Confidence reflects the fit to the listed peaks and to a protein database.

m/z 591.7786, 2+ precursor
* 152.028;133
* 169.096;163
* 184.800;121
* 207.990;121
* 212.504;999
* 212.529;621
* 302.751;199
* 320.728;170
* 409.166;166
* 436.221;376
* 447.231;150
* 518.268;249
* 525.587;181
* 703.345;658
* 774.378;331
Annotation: [(447.231, "y5"), (518.268, "y6"), (703.345, "y9"), (774.378, "y10"), (436.221, "y11++"), (409.166, "b4"), (169.096, "internal-AP")]
Proposed peptides:
- (pyro)-QEAPAGGAAASGGR (probable)
Elemental formula: C47H75N17O19
Theoretical neutral mass: 1181.5425 Da
Intensity explained: 45%
Bond coverage: 5 of 13
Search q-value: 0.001
Protein match: Cytosolic endo-beta-N-acetylglucosaminidase TIM barrel domain-containing protein (CHLRE_13g582250v5, A0A2K3D0F9)
Protein positions: 1064-1077
Species: Chlamydomonas reinhardtii
Order taken from the database: Q1-A3, G6-A8, A10-R14

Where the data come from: Material from Chlamydomonas reinhardtii was analysed. The sample: material: cells; extract: N-terminal peptides enriched by strong cation exchange; mix: wild type (light label) and metacaspase mutant (heavy label). Proteolysis: trypsin. Note that the data were acquired on Q Exactive HF with HCD fragmentation.